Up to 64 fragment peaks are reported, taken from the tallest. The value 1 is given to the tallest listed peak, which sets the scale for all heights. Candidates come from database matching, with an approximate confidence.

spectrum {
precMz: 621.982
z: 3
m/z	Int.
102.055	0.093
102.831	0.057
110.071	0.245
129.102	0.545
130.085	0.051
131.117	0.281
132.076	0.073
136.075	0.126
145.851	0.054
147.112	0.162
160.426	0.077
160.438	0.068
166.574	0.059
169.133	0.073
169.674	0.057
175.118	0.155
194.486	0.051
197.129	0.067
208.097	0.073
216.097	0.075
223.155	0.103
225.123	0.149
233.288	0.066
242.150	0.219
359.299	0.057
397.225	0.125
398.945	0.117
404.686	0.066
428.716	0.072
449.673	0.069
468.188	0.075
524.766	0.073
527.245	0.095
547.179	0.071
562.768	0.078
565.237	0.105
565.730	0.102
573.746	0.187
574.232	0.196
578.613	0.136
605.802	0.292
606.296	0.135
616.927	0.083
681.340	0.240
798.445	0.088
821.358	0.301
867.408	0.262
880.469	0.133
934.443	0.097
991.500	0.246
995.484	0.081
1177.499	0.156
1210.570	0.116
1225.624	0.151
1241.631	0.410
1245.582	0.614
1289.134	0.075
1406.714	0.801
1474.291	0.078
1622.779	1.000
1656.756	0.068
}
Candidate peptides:
1. IQSEPVSQDAKPTGHNR (confidence 0.90)
Modified residues: none; Molecular formula: C77H126N26O28; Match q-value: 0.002; From protein: Supervillin (SVIL, O95425); Neutral mass: 1862.924 Da; Cleavage: one end was not made by the enzyme
Annotated peaks: 175.118 [y1+ +R], 681.340 [y6+], 880.469 [y8+ +AK], 995.484 [y9+ +D], 1210.570 [y11+ +SQ], 605.802 [y11++], 1406.714 [y13+ +PV], 1622.779 [y15+ +SE], 242.150 [b2+ +IQ], 867.408 [y16-NH3++], 225.123 [b2-NH3+], 527.245 [int(PVSQD)], 102.055 [Imm-E], 110.071 [Imm-H]

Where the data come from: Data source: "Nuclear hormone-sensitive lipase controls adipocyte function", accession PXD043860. Biological source: Homo sapiens. The peptides come from proteins digested with trypsin. Recorded on Q Exactive. Peaks come from MaxQuant's processed lists, in which most multiply charged fragments are given as 1+.